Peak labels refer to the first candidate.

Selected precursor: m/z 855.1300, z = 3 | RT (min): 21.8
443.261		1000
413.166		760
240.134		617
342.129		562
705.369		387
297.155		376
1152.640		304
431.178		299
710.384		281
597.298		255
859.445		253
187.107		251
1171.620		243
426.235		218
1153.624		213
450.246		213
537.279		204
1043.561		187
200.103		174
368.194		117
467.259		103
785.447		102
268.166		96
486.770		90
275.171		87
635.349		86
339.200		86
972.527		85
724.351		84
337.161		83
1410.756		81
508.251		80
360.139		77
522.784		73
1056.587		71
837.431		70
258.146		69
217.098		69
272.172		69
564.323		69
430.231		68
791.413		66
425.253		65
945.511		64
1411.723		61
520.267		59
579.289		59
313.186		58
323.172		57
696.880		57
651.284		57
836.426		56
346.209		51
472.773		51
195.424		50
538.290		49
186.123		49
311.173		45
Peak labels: [(275.171, "y3"), (346.209, "y4"), (443.261, "y5"), (785.447, "y9"), (1152.640, "y13"), (200.103, "b2"), (337.161, "b3"), (450.246, "b4"), (537.279, "b5"), (705.369, "b7"), (859.445, "b9"), (430.231, "b9 2+"), (972.527, "b10"), (486.770, "b10 2+"), (1043.561, "b11"), (1171.620, "b12"), (1410.756, "b15"), (186.123, "y2-H2O"), (187.107, "y2-NH3"), (258.146, "y3-NH3"), (426.235, "y5-NH3"), (1153.624, "b12-H2O"), (696.880, "b15-H2O 2+"), (240.134, "internal-PAA"), (268.166, "internal-PGL"), (297.155, "internal-AQP"), (311.173, "internal-AAPA"), (313.186, "internal-LAQ"), (323.172, "internal-PAPG"), (368.194, "internal-AQPA"), (467.259, "internal-PGLAQ")]
Candidate sequences:
* AQHLSPAPGLAQPAAPAQASAAIPAAGK at M+1	0.65
* AQHLSPAPGLAQPAAPAQ(deam)ASAAIPAAGK	0.25
Source protein: Specifically androgen-regulated gene protein (SARG, Q9BW04)
Species: Homo sapiens

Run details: Taxonomy: Homo sapiens. The sample: material: lung tissue; clinical group: adjacent non-tumor lung; method: label-free LC-MS/MS, Q Exactive, basic reversed-phase fractionation; fraction: bRPLC fraction 09. Proteins were subjected to digestion with trypsin. Ions fragmented via HCD.